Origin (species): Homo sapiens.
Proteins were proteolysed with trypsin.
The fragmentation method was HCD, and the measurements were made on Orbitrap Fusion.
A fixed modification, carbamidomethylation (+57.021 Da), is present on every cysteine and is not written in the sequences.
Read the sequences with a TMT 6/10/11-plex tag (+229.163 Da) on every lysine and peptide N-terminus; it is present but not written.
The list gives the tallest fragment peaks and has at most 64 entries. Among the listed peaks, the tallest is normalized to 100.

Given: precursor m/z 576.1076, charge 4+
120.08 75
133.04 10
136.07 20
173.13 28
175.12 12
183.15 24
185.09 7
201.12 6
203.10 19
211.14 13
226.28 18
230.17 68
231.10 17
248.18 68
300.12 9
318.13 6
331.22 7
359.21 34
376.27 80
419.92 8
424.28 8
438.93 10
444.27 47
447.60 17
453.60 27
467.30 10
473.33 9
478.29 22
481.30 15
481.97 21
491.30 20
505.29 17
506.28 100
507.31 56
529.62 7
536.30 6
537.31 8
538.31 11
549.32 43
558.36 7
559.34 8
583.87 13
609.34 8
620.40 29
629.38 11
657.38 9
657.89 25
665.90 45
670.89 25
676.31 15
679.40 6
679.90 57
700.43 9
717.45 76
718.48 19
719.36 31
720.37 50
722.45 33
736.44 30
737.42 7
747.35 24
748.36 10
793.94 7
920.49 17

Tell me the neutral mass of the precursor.
The value is 2300.401 Da, the product of (m/z − 1.00728) and 4.

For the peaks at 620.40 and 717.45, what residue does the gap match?
The peaks are 97.05 apart, matching proline (P) with residue mass 97.05.

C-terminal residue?
Residue: lysine (K).

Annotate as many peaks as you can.
y1 at 376.27 | y2 at 507.31 | y3 at 620.40 | y4 at 717.45 | b7²⁺ at 629.38 | b7³⁺ at 419.92 | b8²⁺ at 679.90 | b8³⁺ at 453.60 | b9²⁺ at 736.44 | b9³⁺ at 491.30 | b8-H2O²⁺ at 670.89 | immonium C(cam) at 133.04 | whole tag at 230.17

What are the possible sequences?
RGLKPSCTIIPLMK
Confidence in the match: 99%

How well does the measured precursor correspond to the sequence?
The mass error is -1.4 ppm, as the calculated m/z is 576.1084.